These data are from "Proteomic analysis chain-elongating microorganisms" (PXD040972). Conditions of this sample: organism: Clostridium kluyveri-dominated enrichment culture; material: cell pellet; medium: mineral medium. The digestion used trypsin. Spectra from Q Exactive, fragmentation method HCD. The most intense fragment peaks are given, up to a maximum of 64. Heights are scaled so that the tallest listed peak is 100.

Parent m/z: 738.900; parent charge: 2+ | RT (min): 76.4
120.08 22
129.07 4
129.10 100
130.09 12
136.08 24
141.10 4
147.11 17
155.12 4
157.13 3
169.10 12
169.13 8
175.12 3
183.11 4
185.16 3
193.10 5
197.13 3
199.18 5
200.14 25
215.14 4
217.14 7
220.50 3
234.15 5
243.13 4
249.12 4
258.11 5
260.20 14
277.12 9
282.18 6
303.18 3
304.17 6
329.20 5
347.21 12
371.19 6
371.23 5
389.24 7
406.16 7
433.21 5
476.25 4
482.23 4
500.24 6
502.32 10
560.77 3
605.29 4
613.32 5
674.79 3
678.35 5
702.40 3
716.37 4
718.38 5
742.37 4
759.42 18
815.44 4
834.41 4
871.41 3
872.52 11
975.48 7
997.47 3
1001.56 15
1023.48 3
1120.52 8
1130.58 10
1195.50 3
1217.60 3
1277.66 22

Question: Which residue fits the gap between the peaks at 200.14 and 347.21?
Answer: Delta = 147.07; match: phenylalanine (F) (residue mass 147.07).

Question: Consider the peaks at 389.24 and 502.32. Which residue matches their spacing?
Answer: The gap is 113.08, which matches leucine or isoleucine (L/I), residue mass 113.08.

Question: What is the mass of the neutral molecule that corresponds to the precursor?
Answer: The expression (m/z − 1.00728) × 2 evaluates to 1475.785 Da.

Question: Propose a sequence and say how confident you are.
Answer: {"AKFEEIGAEIELK": 0.99}

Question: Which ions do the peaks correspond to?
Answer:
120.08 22 immonium F
129.07 4 int GA
129.10 100 y1-H2O
130.09 12 y1-NH3
136.08 24 unknown
141.10 4 unknown
147.11 17 y1
155.12 4 unknown
157.13 3 unknown
169.10 12 unknown
169.13 8 unknown
175.12 3 unknown
183.11 4 b2-NH3
185.16 3 unknown
193.10 5 unknown
197.13 3 unknown
199.18 5 unknown
200.14 25 b2
215.14 4 int EI-CO
217.14 7 unknown
220.50 3 unknown
234.15 5 unknown
243.13 4 int EI
249.12 4 int FE-CO
258.11 5 int GAE
260.20 14 y2
277.12 9 int FE
282.18 6 unknown
303.18 3 unknown
304.17 6 unknown
329.20 5 b3-H2O
347.21 12 b3
371.19 6 int EIGA
371.23 5 y3-H2O
389.24 7 y3
406.16 7 int FEE
433.21 5 unknown
476.25 4 b4
482.23 4 unknown
500.24 6 unknown
502.32 10 y4
560.77 3 unknown
605.29 4 b5
613.32 5 unknown
674.79 3 unknown
678.35 5 unknown
702.40 3 y6
716.37 4 unknown
718.38 5 b6
742.37 4 unknown
759.42 18 y7
815.44 4 unknown
834.41 4 unknown
871.41 3 unknown
872.52 11 y8
975.48 7 b9
997.47 3 unknown
1001.56 15 y9
1023.48 3 unknown
1120.52 8 unknown
1130.58 10 y10
1195.50 3 unknown
1217.60 3 b11
1277.66 22 y11

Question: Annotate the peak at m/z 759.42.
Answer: m/z 759.42 is labelled y7, which refers to the last 7 residues (GAEIELK), charge 1+.

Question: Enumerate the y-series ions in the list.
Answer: y1, y2, y3, y4, y6, y7, y8, y9, y10 and y11.